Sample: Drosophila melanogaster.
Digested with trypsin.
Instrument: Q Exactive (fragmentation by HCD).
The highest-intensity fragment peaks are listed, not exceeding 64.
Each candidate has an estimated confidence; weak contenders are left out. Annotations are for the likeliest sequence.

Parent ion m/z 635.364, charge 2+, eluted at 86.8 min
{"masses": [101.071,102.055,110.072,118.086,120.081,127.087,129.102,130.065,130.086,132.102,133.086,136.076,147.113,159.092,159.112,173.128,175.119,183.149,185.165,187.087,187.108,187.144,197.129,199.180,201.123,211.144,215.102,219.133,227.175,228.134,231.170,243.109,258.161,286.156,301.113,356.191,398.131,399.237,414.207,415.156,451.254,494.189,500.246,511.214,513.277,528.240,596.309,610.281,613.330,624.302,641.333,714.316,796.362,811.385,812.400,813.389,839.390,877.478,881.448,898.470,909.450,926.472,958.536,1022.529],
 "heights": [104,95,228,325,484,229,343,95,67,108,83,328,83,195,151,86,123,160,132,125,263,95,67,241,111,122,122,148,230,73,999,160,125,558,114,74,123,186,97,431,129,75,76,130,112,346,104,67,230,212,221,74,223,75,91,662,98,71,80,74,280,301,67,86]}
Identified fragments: 101.07 is Q immonium; 118.09 is y1; 159.09 is W immonium; 231.17 is y2; 258.16 is a2; 286.16 is b2; 301.11 is internal-QGD; 356.19 is internal-INQ; 399.24 is b3; 415.16 is internal-NQGD; 513.28 is b4; 624.30 is b5-NH3; 641.33 is b5; 796.36 is b7-NH3; 813.39 is b7; 909.45 is b8-NH3; 926.47 is b8; 1022.53 is b9-NH3
Top hit: VWINQGDIILV
Confidence in the match: high, 99%
Modified residues: none
Chemical formula: C60H96N14O16
Cleavages seen: 8 of 10
Protein: Eukaryotic translation initiation factor 4C (eIF1A, Q9VEA1)
Residues: 69-79
Neutral mass: 1268.713 Da
Specificity: one end was not made by the enzyme